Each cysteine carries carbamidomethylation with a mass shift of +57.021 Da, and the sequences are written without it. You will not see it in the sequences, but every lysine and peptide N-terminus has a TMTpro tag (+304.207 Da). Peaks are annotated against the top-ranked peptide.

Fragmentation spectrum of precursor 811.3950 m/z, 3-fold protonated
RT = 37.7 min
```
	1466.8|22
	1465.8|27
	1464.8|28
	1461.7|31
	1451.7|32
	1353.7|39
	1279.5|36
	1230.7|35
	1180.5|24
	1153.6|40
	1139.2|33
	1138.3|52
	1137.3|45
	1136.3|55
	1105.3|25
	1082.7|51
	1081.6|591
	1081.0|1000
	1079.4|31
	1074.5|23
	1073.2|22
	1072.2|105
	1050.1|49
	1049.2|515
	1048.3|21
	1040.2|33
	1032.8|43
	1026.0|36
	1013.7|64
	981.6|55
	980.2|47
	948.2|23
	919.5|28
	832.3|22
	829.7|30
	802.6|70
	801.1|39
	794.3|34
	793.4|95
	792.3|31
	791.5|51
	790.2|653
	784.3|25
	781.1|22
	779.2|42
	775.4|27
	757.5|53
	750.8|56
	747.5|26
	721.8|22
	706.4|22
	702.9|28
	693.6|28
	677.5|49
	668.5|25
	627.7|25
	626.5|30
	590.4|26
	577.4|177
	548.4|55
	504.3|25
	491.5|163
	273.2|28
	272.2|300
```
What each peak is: 272.2 y2 +PR | 775.4 y7 | 832.3 y8 +G | 919.5 y9 +S | 1079.4 y10 +C | 1279.5 y12 +TV | 1451.7 y14 +GD | 981.6 b3 +KED | 491.5 b3++ | 1153.6 b5 +GD | 577.4 b5++ | 1353.7 b7 +TV | 801.1 b9++ +CS | 829.7 b10++ +G | 980.2 b13++ +PGM[+15.9949] | 1081.0 b15++ +SD | 1072.2 b15-H2O++
Suggested sequence: KEDGDTVCSGPGM[+15.9949]SDPR (almost certain)
Mods: oxidation on M13; Monoisotopic mass: 2431.1605 Da; Explained intensity: 39%; Cleavages seen: 8 of 16; Observed mass: 2431.163 Da; Order taken from the database: K1-D3, G4-D5, T6-V7, P11-M13, S14-D15, P16-R17

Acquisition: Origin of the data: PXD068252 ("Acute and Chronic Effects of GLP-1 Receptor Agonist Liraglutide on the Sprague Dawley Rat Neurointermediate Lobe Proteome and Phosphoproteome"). Sample source (organism): Rattus norvegicus. Sample conditions: material: neurointermediate lobe of pituitary; strain: Sprague Dawley; fraction: 12. Enzyme used for proteolysis: trypsin. Mass spectrometer: Orbitrap Fusion Lumos. Fragmentation method: CID. Fragments were measured at unit resolution, so match them within 0.5 m/z.